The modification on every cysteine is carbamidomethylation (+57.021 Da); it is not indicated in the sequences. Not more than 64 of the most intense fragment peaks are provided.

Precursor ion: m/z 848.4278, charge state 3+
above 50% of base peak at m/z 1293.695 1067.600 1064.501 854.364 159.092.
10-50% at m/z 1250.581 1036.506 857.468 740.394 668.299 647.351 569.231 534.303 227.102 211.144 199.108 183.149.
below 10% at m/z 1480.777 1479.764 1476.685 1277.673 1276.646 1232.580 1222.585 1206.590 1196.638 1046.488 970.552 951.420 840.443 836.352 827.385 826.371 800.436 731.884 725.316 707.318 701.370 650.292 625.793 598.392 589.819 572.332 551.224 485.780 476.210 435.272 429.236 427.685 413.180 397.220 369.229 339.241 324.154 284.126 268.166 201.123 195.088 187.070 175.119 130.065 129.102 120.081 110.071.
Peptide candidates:
1) HGGTTDVGEPLWPEPLGVEHFLR [99%]
Mods: none | Calculated monoisotopic mass: 2542.2605 Da | Precursor error: +0.4 ppm | Intensity explained: 95% | Measured neutral mass: 2542.262 Da | Order not shown by the fragments: H1-G2, G3-D6, F21-L22
Ions assigned: [(175.119, "y1 +R"), (435.272, "y3 +FL"), (572.332, "y4 +H"), (701.370, "y5 +E"), (800.436, "y6 +V"), (857.468, "y7 +G"), (429.236, "y7++"), (970.552, "y8 +L"), (485.780, "y8++"), (1067.600, "y9 +P"), (534.303, "y9++"), (1196.638, "y10 +E"), (1293.695, "y11 +P"), (647.351, "y11++"), (1479.764, "y12 +W"), (740.394, "y12++"), (195.088, "b2 +HG"), (569.231, "b6"), (668.299, "b7 +V"), (725.316, "b8 +G"), (854.364, "b9 +E"), (427.685, "b9++"), (951.420, "b10 +P"), (476.210, "b10++"), (1064.501, "b11 +L"), (1250.581, "b12 +W"), (625.793, "b12++"), (1476.685, "b14 +PE"), (840.443, "y7-NH3"), (589.819, "y10-H2O++"), (731.884, "y12-NH3++"), (551.224, "b6-H2O"), (650.292, "b7-H2O"), (707.318, "b8-H2O"), (836.352, "b9-H2O"), (1046.488, "b11-H2O"), (1232.580, "b12-H2O"), (826.371, "a9"), (1036.506, "a11"), (1222.585, "a12"), (183.149, "internal PL-CO"), (187.070, "internal GE"), (199.108, "internal EP-CO"), (211.144, "internal PL"), (227.102, "internal EP"), (268.166, "internal PLG"), (284.126, "internal GEP"), (324.154, "internal PEP"), (413.180, "internal WPE"), (110.071, "immonium H"), (120.081, "immonium F"), (159.092, "immonium W"), (1480.777, "y12 M+1")]

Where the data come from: Sample conditions: run type: standard. Fragmentation technique: HCD. These are synthetic peptides, not a digest.